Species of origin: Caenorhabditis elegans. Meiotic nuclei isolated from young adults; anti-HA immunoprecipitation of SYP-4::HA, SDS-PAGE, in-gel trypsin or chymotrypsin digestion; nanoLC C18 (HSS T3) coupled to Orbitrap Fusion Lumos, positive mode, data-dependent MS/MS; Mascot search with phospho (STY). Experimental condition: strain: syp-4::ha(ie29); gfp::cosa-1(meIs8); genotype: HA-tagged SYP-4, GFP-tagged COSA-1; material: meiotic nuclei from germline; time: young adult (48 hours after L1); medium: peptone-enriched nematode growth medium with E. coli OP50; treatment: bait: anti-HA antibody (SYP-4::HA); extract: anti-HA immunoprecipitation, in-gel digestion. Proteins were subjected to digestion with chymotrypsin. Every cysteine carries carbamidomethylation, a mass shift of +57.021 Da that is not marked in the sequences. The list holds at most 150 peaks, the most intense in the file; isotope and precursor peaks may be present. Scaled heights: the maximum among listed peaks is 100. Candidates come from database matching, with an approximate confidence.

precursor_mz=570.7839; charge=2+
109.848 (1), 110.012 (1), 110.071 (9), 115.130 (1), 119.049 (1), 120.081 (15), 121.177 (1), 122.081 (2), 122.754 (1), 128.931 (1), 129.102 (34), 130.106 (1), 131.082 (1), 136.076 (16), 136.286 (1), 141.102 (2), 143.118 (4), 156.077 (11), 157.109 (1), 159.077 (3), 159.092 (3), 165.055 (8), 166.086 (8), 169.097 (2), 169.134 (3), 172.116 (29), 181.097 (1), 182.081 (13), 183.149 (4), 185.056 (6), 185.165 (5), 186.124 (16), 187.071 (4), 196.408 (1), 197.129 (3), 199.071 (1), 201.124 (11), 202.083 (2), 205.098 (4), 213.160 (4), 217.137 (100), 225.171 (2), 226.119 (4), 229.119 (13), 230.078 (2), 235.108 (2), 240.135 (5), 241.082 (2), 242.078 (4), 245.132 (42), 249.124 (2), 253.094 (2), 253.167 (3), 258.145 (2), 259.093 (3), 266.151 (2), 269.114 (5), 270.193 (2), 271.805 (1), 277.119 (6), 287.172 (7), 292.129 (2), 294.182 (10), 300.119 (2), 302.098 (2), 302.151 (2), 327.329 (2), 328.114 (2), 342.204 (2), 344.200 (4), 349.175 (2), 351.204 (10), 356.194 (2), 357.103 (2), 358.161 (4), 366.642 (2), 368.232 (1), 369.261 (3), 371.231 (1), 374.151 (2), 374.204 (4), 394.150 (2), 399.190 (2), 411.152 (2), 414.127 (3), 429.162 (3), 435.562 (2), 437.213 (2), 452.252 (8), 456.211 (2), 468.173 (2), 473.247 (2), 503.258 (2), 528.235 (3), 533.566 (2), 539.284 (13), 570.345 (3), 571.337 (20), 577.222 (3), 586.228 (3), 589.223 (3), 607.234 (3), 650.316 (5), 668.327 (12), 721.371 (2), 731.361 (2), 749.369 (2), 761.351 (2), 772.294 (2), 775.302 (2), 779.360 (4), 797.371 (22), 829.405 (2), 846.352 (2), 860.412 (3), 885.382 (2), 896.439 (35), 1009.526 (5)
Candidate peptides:
- MLVEESTGKF (confidence 99%)
PTMs: none; Formula: C50H81N11O17S; Calculated monoisotopic mass: 1139.5533 Da; Precursor error: -0.0 ppm; Cleavages seen: 9 of 9; Protein match: MOSC domain-containing protein (CELE_F22B8.7, O45394); Residues: 82-91; Protein's organism: Caenorhabditis elegans; Stretches of unproven order: none
Fragment matches: 217.137 (a2), 245.132 (b2), 896.439 (y8), 797.371 (y7), 186.124 (internal-GK), 120.081 (immonium F), 229.119 (internal-VE), 539.284 (y5), 668.327 (y6), 201.124 (internal-VE-CO), 351.204 (y3), 294.182 (y2), 166.086 (y1), 452.252 (y4), 287.172 (internal-TGK), 1009.526 (y9), 185.165 (internal-LV-CO), 650.316 (y6-H2O), 213.160 (internal-LV), 344.200 (b3), 358.161 (internal-VEE), 374.204 (internal-STGK), 779.360 (y7-H2O), 259.093 (internal-EE), 159.077 (internal-TG), 342.204 (internal-LVE), 473.247 (b4), 241.082 (internal-EE-H2O), 399.190 (y7^2+), 131.082 (internal-TG-CO)